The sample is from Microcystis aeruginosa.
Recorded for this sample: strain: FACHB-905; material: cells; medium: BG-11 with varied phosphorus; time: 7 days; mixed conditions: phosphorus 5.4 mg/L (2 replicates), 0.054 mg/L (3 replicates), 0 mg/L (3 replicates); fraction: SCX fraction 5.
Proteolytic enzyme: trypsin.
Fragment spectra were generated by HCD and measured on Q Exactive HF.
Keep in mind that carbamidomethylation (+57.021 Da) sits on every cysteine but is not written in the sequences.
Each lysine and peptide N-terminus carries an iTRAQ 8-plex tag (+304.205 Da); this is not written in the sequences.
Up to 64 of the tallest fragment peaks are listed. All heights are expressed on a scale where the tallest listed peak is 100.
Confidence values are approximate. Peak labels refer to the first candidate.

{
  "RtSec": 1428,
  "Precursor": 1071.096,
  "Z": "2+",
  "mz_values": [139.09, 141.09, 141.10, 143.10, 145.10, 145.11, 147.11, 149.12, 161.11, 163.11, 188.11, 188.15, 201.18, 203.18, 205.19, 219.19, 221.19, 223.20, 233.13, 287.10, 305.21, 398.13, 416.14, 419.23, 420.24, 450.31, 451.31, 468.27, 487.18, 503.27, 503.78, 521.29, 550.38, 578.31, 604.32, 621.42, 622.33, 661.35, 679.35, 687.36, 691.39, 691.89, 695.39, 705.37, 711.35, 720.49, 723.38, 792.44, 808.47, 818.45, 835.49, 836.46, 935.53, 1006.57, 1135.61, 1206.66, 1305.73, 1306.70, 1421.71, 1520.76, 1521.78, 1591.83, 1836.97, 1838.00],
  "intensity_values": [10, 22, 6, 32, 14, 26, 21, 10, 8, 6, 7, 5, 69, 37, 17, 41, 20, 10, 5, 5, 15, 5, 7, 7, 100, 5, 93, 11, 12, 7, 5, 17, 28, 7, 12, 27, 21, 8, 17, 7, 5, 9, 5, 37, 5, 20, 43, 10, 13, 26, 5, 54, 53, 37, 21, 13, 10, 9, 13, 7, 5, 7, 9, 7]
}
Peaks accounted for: y1 at 451.31, y2 at 550.38, y3 at 621.42, y4 at 720.49, y9 at 1206.66, y10 at 1305.73, b1 at 420.24, b2 at 521.29, b3 at 622.33, b4 at 723.38, b5 at 836.46, b6 at 935.53, b7 at 1006.57, b8 at 1135.61, b11 at 1421.71, b12 at 1520.76, b13 at 1591.83, b2-H2O at 503.27, b3-H2O at 604.32, b4-H2O at 705.37, b5-H2O at 818.45, a4 at 695.39, a5 at 808.47, int. GND at 287.10, int. EGND at 416.14
Candidates: {"DTTTIVAEGNDVAVK": 0.99}
Molecular formula: C78[13C]14H157N23[15N]2O32
Monoisotopic mass: 2140.1837 Da
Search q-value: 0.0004
Source protein: Chaperonin GroEL (groEL1, B0JUI2)
Residues: 327-341
Taxon: Microcystis aeruginosa